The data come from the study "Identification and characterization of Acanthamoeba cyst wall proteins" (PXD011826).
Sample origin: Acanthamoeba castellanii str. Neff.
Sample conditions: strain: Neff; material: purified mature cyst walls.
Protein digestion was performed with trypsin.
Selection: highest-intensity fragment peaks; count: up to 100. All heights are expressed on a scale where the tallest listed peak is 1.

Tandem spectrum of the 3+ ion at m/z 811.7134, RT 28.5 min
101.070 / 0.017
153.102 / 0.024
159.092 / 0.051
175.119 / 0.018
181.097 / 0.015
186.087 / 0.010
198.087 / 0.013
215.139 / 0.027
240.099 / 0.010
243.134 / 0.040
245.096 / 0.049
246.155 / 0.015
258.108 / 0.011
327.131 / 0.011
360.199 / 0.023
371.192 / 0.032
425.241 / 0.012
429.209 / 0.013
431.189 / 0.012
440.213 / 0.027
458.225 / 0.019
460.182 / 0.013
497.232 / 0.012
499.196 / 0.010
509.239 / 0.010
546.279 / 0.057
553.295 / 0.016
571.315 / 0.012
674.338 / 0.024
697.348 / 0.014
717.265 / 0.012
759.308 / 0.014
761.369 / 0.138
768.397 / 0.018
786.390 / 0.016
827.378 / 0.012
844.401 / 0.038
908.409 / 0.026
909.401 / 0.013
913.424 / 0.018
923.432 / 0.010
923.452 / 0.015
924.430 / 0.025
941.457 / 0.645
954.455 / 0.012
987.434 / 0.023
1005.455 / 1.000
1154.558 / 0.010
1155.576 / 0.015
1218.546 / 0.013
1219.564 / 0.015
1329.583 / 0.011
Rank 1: IEQSLGSAWN(+0.98)GAGGVPM(+15.99)SQWNAR [likely]
Measured neutral mass: 2432.118 Da
Annotated peaks:
mz,ion
101.070,Imm-Q
159.092,Imm-W
175.119,y1
186.087,NA internal
215.139,a2
240.099,EQ-H2O internal
243.134,b2
245.096,PM(+15.99) internal
246.155,y2
258.108,EQ internal
360.199,y3
371.192,b3
440.213,b4-H2O
458.225,b4
460.182,SAWN(+0.98) internal
546.279,y4
553.295,b5-H2O
571.315,b5
674.338,y5
697.348,b7-H2O
761.369,y6
768.397,b8-H2O
786.390,b8
844.401,y7-CH4SO
908.409,y7
941.457,y8-CH4SO
987.434,y8-H2O
1005.455,y8